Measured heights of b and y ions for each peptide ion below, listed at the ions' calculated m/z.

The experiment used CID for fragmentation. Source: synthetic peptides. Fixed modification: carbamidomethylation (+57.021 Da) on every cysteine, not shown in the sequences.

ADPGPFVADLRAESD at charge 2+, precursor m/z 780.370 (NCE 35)
221.08 1 y2
284.12 1 b3
341.15 1 b4
350.12 1 y3
403.19 1 y7^2
421.16 1 y4
438.20 1 b5
488.24 1 y9^2
570.30 1 b11^2
577.26 5 y5
585.27 1 b6
605.81 1 b12^2
610.30 2 y11^2
670.34 3 b13^2
684.34 5 b7
687.34 100 y13^2
690.34 4 y6
713.85 14 b14^2
744.85 2 y14^2
755.37 2 b8
805.37 2 y7
870.40 1 b9
876.41 5 y8
975.47 2 y9
983.48 1 b10
1122.54 1 y10
1139.58 1 b11
1210.62 1 b12
1219.60 2 y11
1276.62 1 y12
1339.66 1 b13
1373.67 1 y13
1488.70 1 y14

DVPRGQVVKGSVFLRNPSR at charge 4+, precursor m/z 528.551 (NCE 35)
175.12 1 y1
180.11 1 y3^2
215.10 2 b2
237.13 1 y4^2
248.15 1 y6^3
262.15 1 y2
263.14 1 b5^2
297.17 1 y7^3
312.16 1 b3
327.17 1 b6^2
327.19 1 b9^3
330.19 1 y8^3
346.20 1 b10^3
359.20 1 y3
359.21 1 y9^3
375.21 1 b11^3
376.71 1 b7^2
378.21 1 y10^3
408.23 1 b12^3
420.91 5 y11^3
426.24 1 b8^2
445.25 1 y7^2
453.93 2 y12^3
457.26 1 b13^3
468.26 1 b4
473.25 1 y4
486.96 1 y13^3
494.79 1 y8^2
494.95 1 b14^3
538.30 3 y9^2
546.99 2 b15^3
566.81 41 y10^2
585.00 2 b16^3
600.68 1 y16^3
617.35 1 b17^3
629.35 1 y5
630.86 17 y11^2
633.03 100 y17^3
646.36 2 b18^3
653.34 3 b6
680.40 7 y12^2
685.38 1 b13^2
729.93 1 y13^2
741.92 1 b14^2
742.43 1 y6
752.40 6 b7
793.96 1 y14^2
819.98 1 b15^2
822.47 1 y15^2
851.47 6 b8
877.00 1 b16^2
889.50 1 y7
900.52 1 y16^2
925.52 1 b17^2
949.05 1 y17^2
979.57 1 b9
1036.59 1 b10

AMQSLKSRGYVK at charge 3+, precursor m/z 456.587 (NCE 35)
147.11 3 y1
203.08 8 b2
205.13 1 y3^2
246.18 1 y2
311.69 1 y5^2
330.18 4 b6^2
331.14 3 b3
355.20 5 y6^2
409.24 1 y3
418.18 6 b4
419.25 7 y7^2
451.75 1 b8^2
466.27 1 y4
475.79 7 y8^2
480.26 4 b9^2
519.31 56 y9^2
531.26 2 b5
561.79 2 b10^2
583.34 100 y10^2
611.32 14 b11^2
622.37 1 y5
648.86 11 y11^2
659.35 2 b6
709.40 2 y6
837.49 1 y7
959.51 1 b9
1037.61 1 y9

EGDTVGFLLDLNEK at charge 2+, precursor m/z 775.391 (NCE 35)
276.16 1 y2
302.10 3 b3
390.20 8 y3
403.15 2 b4
496.28 1 y8^2
502.21 10 b5
503.28 11 y4
559.24 2 b6
574.32 1 y10^2
618.31 32 y5
624.85 1 y11^2
682.36 1 y12^2
706.30 9 b7
731.39 31 y6
819.39 7 b8
844.48 41 y7
932.47 9 b9
991.55 15 y8
1047.50 5 b10
1048.57 100 y9
1147.64 9 y10
1160.58 4 b11
1248.68 3 y11
1274.63 1 b12
1363.71 1 y12
1403.67 1 b13
1420.73 1 y13

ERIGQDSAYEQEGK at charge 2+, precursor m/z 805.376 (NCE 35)
286.15 4 b2
333.18 10 y3
399.24 1 b3
429.21 1 b8^2
456.21 2 y8^2
456.26 2 b4
461.24 15 y4
510.74 1 b9^2
575.26 2 b10^2
577.75 1 y10^2
584.32 9 b5
590.28 18 y5
639.29 4 b11^2
662.80 1 y12^2
699.34 100 b6
703.81 2 b12^2
732.32 8 b13^2
740.85 59 y13^2
753.34 22 y6
786.37 11 b7
824.38 9 y7
857.41 24 b8
911.41 96 y8
1020.47 42 b9
1026.44 8 y9
1149.52 58 b10
1154.50 1 y10
1211.52 7 y11
1277.58 36 b11
1324.60 10 y12
1406.62 55 b12
1463.64 16 b13
1480.70 1 y13

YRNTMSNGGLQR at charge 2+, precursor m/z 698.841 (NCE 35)
303.18 14 y2
320.17 8 b2
366.19 1 y7^2
377.17 1 b6^2
416.26 3 y3
434.19 2 b7^2
434.21 2 b3
462.70 2 b8^2
473.28 4 y4
482.24 7 y9^2
491.21 4 b9^2
530.30 14 y5
535.26 8 b4
547.76 7 b10^2
611.79 3 b11^2
617.31 6 y11^2
644.35 12 y6
666.30 100 b5
731.38 27 y7
753.33 5 b6
862.42 17 y8
867.38 7 b7
924.40 5 b8
963.47 15 y9
981.42 8 b9
1077.51 37 y10
1094.50 9 b10
1222.56 20 b11
1233.61 1 y11

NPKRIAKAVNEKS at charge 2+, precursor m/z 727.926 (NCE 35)
477.23 4 y4
489.81 3 b9^2
496.30 3 b4
576.30 2 y5
609.38 2 b5
611.36 18 b11^2
622.38 7 y11^2
647.34 7 y6
670.90 6 y12^2
675.40 100 b12^2
680.42 10 b6
775.43 2 y7
808.52 10 b7
846.47 2 y8
879.55 8 b8
959.55 1 y9
978.62 12 b9
1092.66 5 b10
1115.65 2 y10
1221.71 4 b11

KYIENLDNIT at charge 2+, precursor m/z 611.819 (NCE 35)
233.15 2 y2
292.17 1 b2
324.67 1 b5^2
347.19 1 y3
405.25 5 b3
438.73 1 b7^2
462.22 3 y4
495.75 16 b8^2
534.29 6 b4
552.29 100 b9^2
575.30 2 y5
648.34 2 b5
689.35 2 y6
761.42 7 b6
818.39 4 y7
876.45 4 b7
931.47 1 y8
990.49 30 b8
1103.57 14 b9

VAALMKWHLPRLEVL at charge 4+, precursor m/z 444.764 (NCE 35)
132.10 8 y1
171.11 7 b2
231.17 3 y2
242.15 3 b3
313.17 1 b8^3
315.20 1 y5^2
326.20 1 y8^3
350.87 14 b9^3
355.23 2 b4
360.21 1 y3
363.73 6 y6^2
383.22 1 b10^3
388.23 6 y9^3
400.73 1 b7^2
420.27 4 y7^2
430.93 3 y10^3
435.25 2 b11^3
469.26 24 b8^2
472.95 2 b12^3
473.30 2 y4
486.27 1 b5
512.30 3 y12^3
515.96 100 b13^3
525.80 14 b9^2
535.98 57 y13^3
559.66 2 y14^3
574.33 1 b10^2
581.84 1 y9^2
614.37 1 b6
629.40 2 y5
645.89 7 y10^2
652.38 1 b11^2
711.41 1 y11^2
726.45 15 y6
767.95 1 y12^2
773.44 55 b13^2
800.45 1 b7
803.47 1 y13^2
839.53 1 y7
937.51 1 b8
976.59 1 y8
1050.59 1 b9

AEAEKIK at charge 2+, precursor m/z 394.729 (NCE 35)
147.11 5 y1
201.09 40 b2
259.17 1 y4^2
260.20 3 y2
265.13 1 b5^2
272.12 8 b3
294.69 4 y5^2
359.21 13 y6^2
388.29 11 y3
401.17 2 b4
517.33 10 y4
529.26 4 b5
588.37 100 y5
642.35 12 b6
717.41 1 y6

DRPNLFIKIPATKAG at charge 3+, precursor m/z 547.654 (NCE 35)
185.10 1 b3^2
224.13 1 y5^2
242.12 6 b4^2
272.66 20 y6^2
275.17 9 y3
298.66 2 b5^2
329.20 10 y7^2
369.19 1 b3
372.20 10 b6^2
376.22 18 y4
393.25 8 y8^2
428.74 8 b7^2
447.26 8 y5
449.79 4 y9^2
483.23 28 b4
492.78 41 b8^2
544.31 1 y6
549.33 1 b9^2
579.87 1 y11^2
596.32 31 b5
633.37 12 b11^2
636.89 1 y12^2
657.39 42 y7
683.90 56 b12^2
685.41 11 y13^2
743.38 48 b6
747.94 72 b13^2
783.46 1 b14^2
785.49 17 y8
856.47 100 b7
898.57 5 y9
984.56 28 b8
1045.64 1 y10
1097.65 8 b9
1265.74 1 b11